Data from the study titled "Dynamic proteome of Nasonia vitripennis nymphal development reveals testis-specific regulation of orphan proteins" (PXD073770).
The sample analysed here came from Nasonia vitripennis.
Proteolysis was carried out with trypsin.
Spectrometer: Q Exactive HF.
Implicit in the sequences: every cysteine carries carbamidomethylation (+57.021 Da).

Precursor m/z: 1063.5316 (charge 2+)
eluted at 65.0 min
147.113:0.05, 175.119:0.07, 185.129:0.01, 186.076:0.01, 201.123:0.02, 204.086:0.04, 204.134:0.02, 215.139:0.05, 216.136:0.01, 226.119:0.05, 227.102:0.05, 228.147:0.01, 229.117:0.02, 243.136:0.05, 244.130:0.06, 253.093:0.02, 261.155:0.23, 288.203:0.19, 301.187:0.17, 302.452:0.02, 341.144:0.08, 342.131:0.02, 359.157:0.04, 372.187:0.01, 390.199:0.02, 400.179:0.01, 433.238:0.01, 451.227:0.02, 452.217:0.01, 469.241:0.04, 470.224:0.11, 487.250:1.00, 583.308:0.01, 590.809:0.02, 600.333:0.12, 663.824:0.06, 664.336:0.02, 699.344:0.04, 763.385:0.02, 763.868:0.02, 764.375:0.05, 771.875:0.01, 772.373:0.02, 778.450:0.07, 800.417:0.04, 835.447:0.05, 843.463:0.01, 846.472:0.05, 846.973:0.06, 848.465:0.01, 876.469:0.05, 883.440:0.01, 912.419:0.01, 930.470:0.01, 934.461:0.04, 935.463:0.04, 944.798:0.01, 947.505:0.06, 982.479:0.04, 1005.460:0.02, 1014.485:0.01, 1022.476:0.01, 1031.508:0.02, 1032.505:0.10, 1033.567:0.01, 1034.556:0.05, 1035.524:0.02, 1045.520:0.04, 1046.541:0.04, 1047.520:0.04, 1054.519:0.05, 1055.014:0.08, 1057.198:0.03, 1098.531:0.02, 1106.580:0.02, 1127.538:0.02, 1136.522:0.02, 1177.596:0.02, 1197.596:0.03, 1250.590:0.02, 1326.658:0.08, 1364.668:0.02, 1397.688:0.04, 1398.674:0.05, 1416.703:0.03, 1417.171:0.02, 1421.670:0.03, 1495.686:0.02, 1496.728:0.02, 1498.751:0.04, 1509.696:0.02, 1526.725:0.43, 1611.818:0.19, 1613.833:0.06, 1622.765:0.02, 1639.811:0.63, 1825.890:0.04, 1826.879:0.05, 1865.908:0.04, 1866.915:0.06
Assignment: RAPQFYLASYEAEIPENK, firm, 99%
Chemical formula: C97H144N24O30; Precursor mass error: +0.3 ppm; Explained intensity: 67%; Order not fixed by the main ion series: R1-A2, P3-F5
Marked peaks:
- y1, 147.11
- y2, 261.16
- y3, 390.20
- y4, 487.25
- y7, 800.42
- y11, 1250.59
- b2, 228.15
- b5, 600.33
- b6, 763.39
- b7, 876.47
- b8, 947.51
- b9, 1034.56
- b10, 1197.60
- b11, 1326.66
- b11++, 663.82
- b12, 1397.69
- b12++, 699.34
- b13, 1526.73
- b13++, 763.87
- b14, 1639.81
- b16, 1865.91
- y2-NH3, 244.13
- y3-H2O, 372.19
- y4-H2O, 469.24
- y4-NH3, 470.22
- y8-NH3, 912.42
- b5-NH3, 583.31
- b8-NH3, 930.47
- b13-NH3, 1509.70
- b14-NH3, 1622.77
- a14, 1611.82
- precursor-H2O++, 1054.52
- precursor-NH3++, 1055.01
- int(LA), 185.13
- int(EI-CO), 215.14
- int(PQ), 226.12
- int(PE), 227.10
- int(EI), 243.14
- int(PEN), 341.14
- b16 M+1, 1866.92